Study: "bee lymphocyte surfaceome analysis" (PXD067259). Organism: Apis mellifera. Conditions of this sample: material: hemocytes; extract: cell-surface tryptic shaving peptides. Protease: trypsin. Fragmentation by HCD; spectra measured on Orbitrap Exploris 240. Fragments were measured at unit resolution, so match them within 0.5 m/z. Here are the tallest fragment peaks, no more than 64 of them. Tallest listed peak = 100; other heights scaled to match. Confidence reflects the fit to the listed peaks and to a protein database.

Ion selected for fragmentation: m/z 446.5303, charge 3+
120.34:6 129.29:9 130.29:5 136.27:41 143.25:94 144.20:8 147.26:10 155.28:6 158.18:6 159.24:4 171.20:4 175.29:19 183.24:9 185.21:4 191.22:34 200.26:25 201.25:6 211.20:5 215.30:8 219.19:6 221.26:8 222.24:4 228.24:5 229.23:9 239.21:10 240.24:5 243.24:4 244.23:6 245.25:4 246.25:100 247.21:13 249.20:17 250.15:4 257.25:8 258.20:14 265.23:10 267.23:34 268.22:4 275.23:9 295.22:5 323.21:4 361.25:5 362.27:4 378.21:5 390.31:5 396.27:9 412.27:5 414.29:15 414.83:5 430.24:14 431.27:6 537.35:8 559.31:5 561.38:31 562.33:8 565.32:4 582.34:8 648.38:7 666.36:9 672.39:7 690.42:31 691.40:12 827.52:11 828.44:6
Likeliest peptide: SMYEHELSDAR - 0.99
Mods: none
Precursor error: -2.0 ppm
Explained intensity: 47%
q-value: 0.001
Protein: Lamin-C isoform X1 (LOC413222, A0A7M7IPV2)
Order not fixed by the main ion series: S1-M2, Y3-E4, L7-S8
Interpreted peaks: 136.27 is imm. Y, 158.18 is y(1)-NH3, 175.29 is y(1), 191.22 is a(2), 219.19 is b(2), 228.24 is y(2)-H2O, 229.23 is y(2)-NH3, 246.25 is y(2), 361.25 is y(3), 414.29 is y(7)^2, 430.24 is y(4)-H2O, 561.38 is y(5), 562.33 is y(5) M+1, 582.34 is b(10)^2, 648.38 is b(5), 672.39 is y(6)-H2O, 690.42 is y(6), 691.40 is y(6) M+1, 827.52 is y(7), 828.44 is y(7) M+1